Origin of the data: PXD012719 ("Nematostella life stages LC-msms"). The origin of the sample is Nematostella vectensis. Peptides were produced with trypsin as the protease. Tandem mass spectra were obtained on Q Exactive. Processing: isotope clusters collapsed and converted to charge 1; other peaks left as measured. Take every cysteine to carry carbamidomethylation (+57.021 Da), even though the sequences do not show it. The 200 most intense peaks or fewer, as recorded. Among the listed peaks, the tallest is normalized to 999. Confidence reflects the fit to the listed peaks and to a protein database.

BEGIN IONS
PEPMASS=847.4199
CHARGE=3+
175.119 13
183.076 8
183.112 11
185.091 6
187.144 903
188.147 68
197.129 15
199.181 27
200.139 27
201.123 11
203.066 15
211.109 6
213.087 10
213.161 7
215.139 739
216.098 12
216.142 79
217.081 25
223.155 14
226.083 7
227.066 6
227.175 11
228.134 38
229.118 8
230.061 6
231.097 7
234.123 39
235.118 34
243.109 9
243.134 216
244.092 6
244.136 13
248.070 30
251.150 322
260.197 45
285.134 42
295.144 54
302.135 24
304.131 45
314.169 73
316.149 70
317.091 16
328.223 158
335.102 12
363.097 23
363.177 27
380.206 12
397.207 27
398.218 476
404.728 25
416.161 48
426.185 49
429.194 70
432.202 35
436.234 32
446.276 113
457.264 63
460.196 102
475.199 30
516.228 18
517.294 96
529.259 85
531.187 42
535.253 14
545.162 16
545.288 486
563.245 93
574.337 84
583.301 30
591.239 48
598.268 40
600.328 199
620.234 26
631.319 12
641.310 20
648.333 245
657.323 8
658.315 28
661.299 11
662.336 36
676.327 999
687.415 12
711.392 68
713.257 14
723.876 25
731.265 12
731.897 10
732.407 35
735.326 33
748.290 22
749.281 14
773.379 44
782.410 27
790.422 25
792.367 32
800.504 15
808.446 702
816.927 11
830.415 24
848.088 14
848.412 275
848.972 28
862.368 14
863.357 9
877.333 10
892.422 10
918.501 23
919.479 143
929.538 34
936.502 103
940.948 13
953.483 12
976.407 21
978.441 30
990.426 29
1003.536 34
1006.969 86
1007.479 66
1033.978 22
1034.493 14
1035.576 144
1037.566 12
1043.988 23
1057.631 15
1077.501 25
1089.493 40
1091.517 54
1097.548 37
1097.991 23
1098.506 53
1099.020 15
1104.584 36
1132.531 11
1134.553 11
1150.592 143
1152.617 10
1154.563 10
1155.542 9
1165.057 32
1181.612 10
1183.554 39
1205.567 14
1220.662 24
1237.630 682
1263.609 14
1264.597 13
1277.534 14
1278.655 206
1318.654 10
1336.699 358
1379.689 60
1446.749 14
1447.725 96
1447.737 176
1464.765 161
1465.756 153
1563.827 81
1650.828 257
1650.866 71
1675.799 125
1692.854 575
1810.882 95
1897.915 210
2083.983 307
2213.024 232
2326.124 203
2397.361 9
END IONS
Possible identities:
1. TLLEADSCSVQVSDVQPHQWIK: very high, 99%
Modifications: only the fixed ones; Calculated mass: 2539.2377 Da; Error: +0.1 ppm; Bonds covered: 19 of 21; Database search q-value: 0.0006; Precursor neutral mass: 2539.238 Da; Stretches of unproven order: T1-L2, I21-K22
Matched peaks: 187.144 -> a(2) | 188.147 -> a(2) iso1 | 197.129 -> b(2)-H2O | 199.181 -> LL-CO internal | 200.139 -> VQ-CO internal | 203.066 -> DS internal | 215.139 -> b(2) | 216.142 -> b(2) iso1 | 227.175 -> LL internal | 228.134 -> VQ internal | 230.061 -> SC-H2O internal | 235.118 -> PH internal | 243.134 -> LE internal | 244.136 -> LE internal iso1 | 248.070 -> SC internal | 260.197 -> y(2) | 302.135 -> VSD internal | 314.169 -> LEA internal | 317.091 -> SCS-H2O internal | 328.223 -> b(3) | 335.102 -> SCS internal | 363.097 -> DSC internal | 363.177 -> QPH internal | 404.728 -> y(6)++ | 429.194 -> LEAD internal | 446.276 -> y(3) | 457.264 -> b(4) | 475.199 -> CSVQ internal | 574.337 -> y(4) | 662.336 -> PHQWI internal | 711.392 -> y(5) | 723.876 -> y(12)-H2O++ | 782.410 -> y(13)++ | 808.446 -> y(6) | 816.927 -> y(14)-H2O++ | 919.479 -> y(7)-NH3 | 936.502 -> y(7) | 940.948 -> y(16)-NH3++ | 1006.969 -> y(17)++ | 1007.479 -> y(17)++ iso1 | 1033.978 -> y(18)-NH3++ | 1035.576 -> y(8) | 1098.506 -> y(19)-NH3++ | 1132.531 -> b(20)-NH3++ | 1150.592 -> y(9) | 1154.563 -> y(20)-H2O++ | 1237.630 -> y(10) | 1336.699 -> y(11) | 1446.749 -> y(12)-H2O | 1447.737 -> y(12)-NH3 | 1464.765 -> y(12) | 1465.756 -> y(12) iso1 | 1563.827 -> y(13) | 1650.866 -> y(14) | 1810.882 -> y(15) | 1897.915 -> y(16) | 2083.983 -> y(18) | 2213.024 -> y(19) | 2326.124 -> y(20)